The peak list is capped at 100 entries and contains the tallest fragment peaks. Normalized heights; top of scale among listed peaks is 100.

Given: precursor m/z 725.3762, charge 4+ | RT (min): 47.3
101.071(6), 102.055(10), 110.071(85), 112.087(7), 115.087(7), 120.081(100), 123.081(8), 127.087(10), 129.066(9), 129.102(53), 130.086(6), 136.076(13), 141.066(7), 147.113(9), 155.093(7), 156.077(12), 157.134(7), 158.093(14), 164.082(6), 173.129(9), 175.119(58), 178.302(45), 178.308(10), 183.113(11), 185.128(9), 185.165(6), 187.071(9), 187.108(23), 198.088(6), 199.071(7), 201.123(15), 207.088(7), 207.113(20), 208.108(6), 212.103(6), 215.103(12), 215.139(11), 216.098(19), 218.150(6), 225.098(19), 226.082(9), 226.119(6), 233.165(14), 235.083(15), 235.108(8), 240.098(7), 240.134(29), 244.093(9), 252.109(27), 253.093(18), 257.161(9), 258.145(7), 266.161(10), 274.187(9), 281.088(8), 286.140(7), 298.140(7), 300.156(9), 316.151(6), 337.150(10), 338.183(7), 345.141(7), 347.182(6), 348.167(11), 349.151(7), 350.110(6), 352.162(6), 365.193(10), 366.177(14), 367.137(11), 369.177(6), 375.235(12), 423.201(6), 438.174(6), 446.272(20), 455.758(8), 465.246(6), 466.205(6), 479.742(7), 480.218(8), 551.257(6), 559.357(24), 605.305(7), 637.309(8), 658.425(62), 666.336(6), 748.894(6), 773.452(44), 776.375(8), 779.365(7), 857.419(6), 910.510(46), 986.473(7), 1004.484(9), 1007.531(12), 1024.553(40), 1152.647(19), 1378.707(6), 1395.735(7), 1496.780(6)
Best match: LN(+0.98)HKEFSFIADVTNEKNHDVLATVR
Conf.: very likely, 90%
PTMs: deamidation on N2
Chemical formula: C128H200N36O41
Theoretical neutral mass: 2897.4672 Da
Precursor error: +2.9 ppm
Explained intensity: 70%
Backbone bonds with an ion: 15 of 24
Neutral mass: 2897.476 Da
Fragment annotation:
mz,ion
175.12,y1
274.19,y2
375.24,y3
446.27,y4
559.36,y5
658.43,y6
773.45,y7
910.51,y8
455.76,y8^2
1024.55,y9
1152.65,y10
1395.74,y12
1496.78,y13
748.89,y13^2
366.18,b3
857.42,b7
1004.48,b8
158.09,y1-NH3
257.16,y2-NH3
1007.53,y9-NH3
1378.71,y12-NH3
348.17,b3-H2O
349.15,b3-NH3
605.31,b5-H2O
986.47,b8-H2O
201.12,a2
338.18,a3
157.13,int. IA-CO
185.13,int. IA
187.07,int. AD
187.11,int. DV-CO
198.09,int. TN-H2O
207.11,int. FS-CO
215.10,int. DV
216.10,int. TN
225.10,int. N(+0.98)H-CO
226.08,int. NE-H2O
235.11,int. FS
240.13,int. KE-H2O
244.09,int. NE
252.11,int. NH
253.09,int. N(+0.98)H
258.15,int. KE
266.16,int. HK
286.14,int. ADV
298.14,int. DVT-H2O
300.16,int. IAD
316.15,int. DVT
345.14,int. TNE
352.16,int. HDV
367.14,int. NHD
465.25,int. HDVL
466.21,int. NHDV
102.06,imm. E
110.07,imm. H
112.09,imm. R-NH3
120.08,imm. F

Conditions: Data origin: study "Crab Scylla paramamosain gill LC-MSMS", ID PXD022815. Sample origin: Scylla paramamosain. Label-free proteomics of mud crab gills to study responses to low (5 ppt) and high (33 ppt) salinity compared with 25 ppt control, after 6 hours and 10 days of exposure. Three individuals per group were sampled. The digesting enzyme was trypsin. Acquisition: HCD on Orbitrap Fusion Lumos.